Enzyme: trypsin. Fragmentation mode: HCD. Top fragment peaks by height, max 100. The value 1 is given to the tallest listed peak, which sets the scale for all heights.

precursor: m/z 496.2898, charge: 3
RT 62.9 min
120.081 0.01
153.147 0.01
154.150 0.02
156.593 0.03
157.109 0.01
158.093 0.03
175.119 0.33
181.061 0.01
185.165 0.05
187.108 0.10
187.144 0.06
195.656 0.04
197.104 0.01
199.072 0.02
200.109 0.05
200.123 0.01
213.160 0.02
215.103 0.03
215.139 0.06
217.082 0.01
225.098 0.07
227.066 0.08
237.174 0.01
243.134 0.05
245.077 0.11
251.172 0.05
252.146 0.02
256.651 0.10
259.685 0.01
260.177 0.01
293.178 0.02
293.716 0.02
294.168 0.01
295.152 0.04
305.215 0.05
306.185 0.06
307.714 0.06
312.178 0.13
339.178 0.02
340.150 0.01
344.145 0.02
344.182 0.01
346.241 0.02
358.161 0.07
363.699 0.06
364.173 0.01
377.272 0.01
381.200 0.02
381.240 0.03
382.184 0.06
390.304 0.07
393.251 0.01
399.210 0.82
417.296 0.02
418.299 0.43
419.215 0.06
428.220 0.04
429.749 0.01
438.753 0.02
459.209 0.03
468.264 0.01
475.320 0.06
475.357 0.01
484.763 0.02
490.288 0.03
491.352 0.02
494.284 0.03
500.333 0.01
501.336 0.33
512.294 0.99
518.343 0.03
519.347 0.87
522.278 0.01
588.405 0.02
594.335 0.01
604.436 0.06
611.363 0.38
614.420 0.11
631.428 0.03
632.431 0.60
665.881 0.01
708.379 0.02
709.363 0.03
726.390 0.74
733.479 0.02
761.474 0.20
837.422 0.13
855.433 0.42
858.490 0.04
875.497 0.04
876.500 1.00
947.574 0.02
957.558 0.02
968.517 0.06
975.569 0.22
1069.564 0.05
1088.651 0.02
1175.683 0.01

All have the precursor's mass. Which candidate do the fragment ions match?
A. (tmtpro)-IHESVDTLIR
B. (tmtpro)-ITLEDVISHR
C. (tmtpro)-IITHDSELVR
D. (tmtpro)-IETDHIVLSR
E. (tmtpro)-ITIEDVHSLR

B
Looking at matched b and y ions, we get 3 for A, 24 for B, 6 for C, 3 for D and 18 for E.

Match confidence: 99%
Fragment ions:
- y1, 175.119
- y2, 312.178
- y2^2, 156.593
- y3, 399.210
- y3^2, 200.109
- y4, 512.294
- y4^2, 256.651
- y5, 611.363
- y5^2, 306.185
- y6, 726.390
- y6^2, 363.699
- y7, 855.433
- y7^2, 428.220
- y8, 968.517
- y8^2, 484.763
- y9, 1069.564
- b1, 418.299
- b2, 519.347
- b3, 632.431
- b4, 761.474
- b5, 876.500
- b6, 975.569
- b7, 1088.651
- b8, 1175.683
- y1-18, 157.109
- y1-17, 158.093
- y2-18, 294.168
- y2-17, 295.152
- y3-18, 381.200
- y3-17, 382.184
- y4-18, 494.284
- y5-17, 594.335
- y6-18, 708.379
- y6-17, 709.363
- y7-18, 837.422
- y7-18^2, 419.215
- b2-18, 501.336
- b3-18, 614.420
- b5-18, 858.490
- b6-18, 957.558
- a1, 390.304
- a2, 491.352
- a3, 604.436
- a4, 733.479
- a6, 947.574
- p-18^3, 490.288
- internal VI-28, 185.165
- internal DV-28, 187.108
- internal TL-28, 187.144
- internal SH-28, 197.104
- internal VI, 213.160
- internal DV, 215.103
- internal TL, 215.139
- internal ED-28, 217.082
- internal SH, 225.098
- internal ED-18, 227.066
- internal LE, 243.134
- internal ED, 245.077
- internal LED-18, 340.150
- internal EDV, 344.145
- internal TLE, 344.182
- internal LED, 358.161
- internal TLED, 459.209
- whole tag, 305.215